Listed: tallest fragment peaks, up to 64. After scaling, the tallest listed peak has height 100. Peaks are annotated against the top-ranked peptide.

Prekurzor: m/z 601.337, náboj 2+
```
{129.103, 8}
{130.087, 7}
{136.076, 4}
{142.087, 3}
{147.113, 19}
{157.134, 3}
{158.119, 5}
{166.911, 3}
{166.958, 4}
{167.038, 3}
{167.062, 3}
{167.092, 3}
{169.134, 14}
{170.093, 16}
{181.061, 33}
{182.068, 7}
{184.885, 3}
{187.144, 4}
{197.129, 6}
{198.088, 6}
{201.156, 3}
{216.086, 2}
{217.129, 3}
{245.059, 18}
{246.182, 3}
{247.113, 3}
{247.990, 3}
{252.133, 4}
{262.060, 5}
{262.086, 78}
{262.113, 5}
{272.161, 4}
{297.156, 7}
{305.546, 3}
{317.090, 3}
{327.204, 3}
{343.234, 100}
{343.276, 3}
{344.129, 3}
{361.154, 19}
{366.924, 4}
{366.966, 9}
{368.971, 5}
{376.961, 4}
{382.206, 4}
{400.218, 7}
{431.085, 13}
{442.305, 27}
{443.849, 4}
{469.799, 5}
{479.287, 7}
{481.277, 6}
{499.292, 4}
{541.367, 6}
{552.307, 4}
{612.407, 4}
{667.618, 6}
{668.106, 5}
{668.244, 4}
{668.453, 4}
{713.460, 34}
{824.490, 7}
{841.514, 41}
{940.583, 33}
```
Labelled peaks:
147.113 → y1 +K
246.182 → y2 +V
343.234 → y3 +P
442.305 → y4 +V
541.367 → y5 +V
612.407 → y6 +A
713.460 → y7 +T
841.514 → y8 +Q
940.583 → y9 +V
262.086 → b2 +NM[Oxidation]
361.154 → b3 +V
129.103 → y1-H2O
130.087 → y1-NH3
824.490 → y8-NH3
198.088 → b2-CH4SO
245.059 → b2-NH3
297.156 → b3-CH4SO
344.129 → b3-NH3
169.134 → int(VP-CO)
197.129 → int(VP)
247.113 → int(M[Oxidation]V)
272.161 → int(TAV)
400.218 → int(VQTA)
First choice: NM[Oxidation]VQTAVVPVK
Probability correct: 0.99
Chemical formula: C52H92N14O16S | Intensity explained: 68% | Backbone bonds with an ion: 9 of 10 | Residues the ladder does not order: N1-M2

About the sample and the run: Source organism: Homo sapiens. Sample details: run type: fraction series; strain: HEK293; material: cells; dose: 25 µg peptide; fraction: 06. The proteins were cleaved with trypsin. The peptide ions were fragmented by HCD.